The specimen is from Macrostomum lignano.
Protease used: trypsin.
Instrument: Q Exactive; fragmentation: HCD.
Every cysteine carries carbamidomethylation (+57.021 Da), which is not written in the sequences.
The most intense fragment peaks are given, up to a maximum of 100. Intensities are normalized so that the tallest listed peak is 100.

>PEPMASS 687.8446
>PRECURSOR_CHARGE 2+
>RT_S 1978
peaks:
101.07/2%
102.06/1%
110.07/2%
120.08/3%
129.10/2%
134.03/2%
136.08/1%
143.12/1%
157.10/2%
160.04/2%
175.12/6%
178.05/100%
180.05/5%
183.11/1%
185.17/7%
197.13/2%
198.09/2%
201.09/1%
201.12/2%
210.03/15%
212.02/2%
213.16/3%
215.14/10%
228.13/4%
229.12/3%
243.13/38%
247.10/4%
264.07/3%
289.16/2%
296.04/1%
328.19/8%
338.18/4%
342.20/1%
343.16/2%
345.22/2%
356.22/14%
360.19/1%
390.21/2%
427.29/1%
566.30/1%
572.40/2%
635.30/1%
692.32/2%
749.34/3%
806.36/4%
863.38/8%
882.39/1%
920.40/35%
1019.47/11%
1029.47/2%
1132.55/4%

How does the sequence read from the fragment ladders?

Given a precursor m/z of 687.8446 and a charge of 2+, the neutral mass equals 1373.675 Da.

From a start of water plus a proton (19.018), the y ions read from the C-terminal end:
y1 175.12: +156.10 = R
y? 289.16: +114.04 = tentatively N, or G + G
y? 390.21: +101.05 = T
y? 692.32: +302.11 = a gap, left open
y? 749.34: +57.02 = G
y? 806.36: +57.02 = G
y? 863.38: +57.02 = G
y? 920.40: +57.02 = G
y? 1019.47: +99.07 = V
y? 1132.55: +113.08 = L/I
Spacing between the final y ion and MH+: 242.13 = a mass that would fit E + L/I, or K + N

b fragments, read from the N-terminus, starting with one proton (1.007):
b2 243.13: +242.12 = a mass that would fit E + L/I, or K + N
b3 356.22: +113.09 = L/I

From these steps alone: <gap 242.12>LVGGGG<gap 302.11>T<gap 114.04>R. Mass does not tell L from I, so L stands for either.

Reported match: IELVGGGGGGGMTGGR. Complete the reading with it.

242.12 = IE (calculated 242.127)
302.11 = GGGM (calculated 302.105)
114.04 = GG (calculated 114.043)
The whole peptide comes to 1373.672 Da, against 1373.675 measured.

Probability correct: 99%
What each peak is:
immonium E 102.06
int(VG-CO) 129.10
int(VG) 157.10
y1 175.12
int(LV-CO) 185.17
int(LV) 213.16
a2 215.14
b2 243.13
y3 289.16
int(ELV) 342.20
b3 356.22
y4 390.21
y8 692.32
y9 749.34
y10 806.36
y11 863.38
y12 920.40
y13 1019.47
y14 1132.55